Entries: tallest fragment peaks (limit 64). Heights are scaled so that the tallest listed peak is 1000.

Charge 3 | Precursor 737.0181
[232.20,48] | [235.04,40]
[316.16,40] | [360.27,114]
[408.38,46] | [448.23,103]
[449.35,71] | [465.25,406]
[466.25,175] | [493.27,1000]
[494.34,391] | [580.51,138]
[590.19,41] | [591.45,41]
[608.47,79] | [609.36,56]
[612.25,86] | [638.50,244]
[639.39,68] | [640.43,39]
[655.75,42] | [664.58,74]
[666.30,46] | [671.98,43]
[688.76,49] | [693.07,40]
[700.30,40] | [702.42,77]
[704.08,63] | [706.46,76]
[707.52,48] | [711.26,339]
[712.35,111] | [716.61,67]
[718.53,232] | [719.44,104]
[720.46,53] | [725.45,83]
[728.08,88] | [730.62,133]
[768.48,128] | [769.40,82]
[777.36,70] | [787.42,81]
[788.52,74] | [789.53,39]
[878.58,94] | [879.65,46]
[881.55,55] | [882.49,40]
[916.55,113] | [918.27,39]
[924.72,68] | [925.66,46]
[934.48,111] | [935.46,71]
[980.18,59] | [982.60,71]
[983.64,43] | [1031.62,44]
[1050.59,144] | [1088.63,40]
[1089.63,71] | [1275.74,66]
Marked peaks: 706.46 -> y6; 777.36 -> y7 +A; 878.58 -> y8 +T; 1050.59 -> y10 +GD; 1275.74 -> y12 +PQ; 638.50 -> y12 2+; 980.18 -> y19 2+; 934.48 -> b9; 1031.62 -> b10 +P; 580.51 -> b11 2+ +Q; 666.30 -> b13 2+ +GD; 918.27 -> b18 2+; 916.55 -> b9-H2O; 718.53 -> a7; 879.65 -> y8 isotope; 935.46 -> b9 isotope
Putative peptide: HIN[Deamidated]AHATSTPQGDTAEAMSIR (probable)
Modified residues: deamidation on N3; Theoretical neutral mass: 2208.0229 Da; Matched intensity: 24%; Bonds covered: 8 of 20; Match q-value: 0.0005; Observed mass: 2208.032 Da; Order taken from the database: H1-I2, N3-T9, G12-D13, E16-M18, S19-R21

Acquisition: The sample was sourced from Cutibacterium granulosum DSM 20700. Proteolysis was carried out with trypsin. Acquired on Orbitrap Fusion Lumos with CID. The fragment scans are low resolution (about ±0.5 m/z).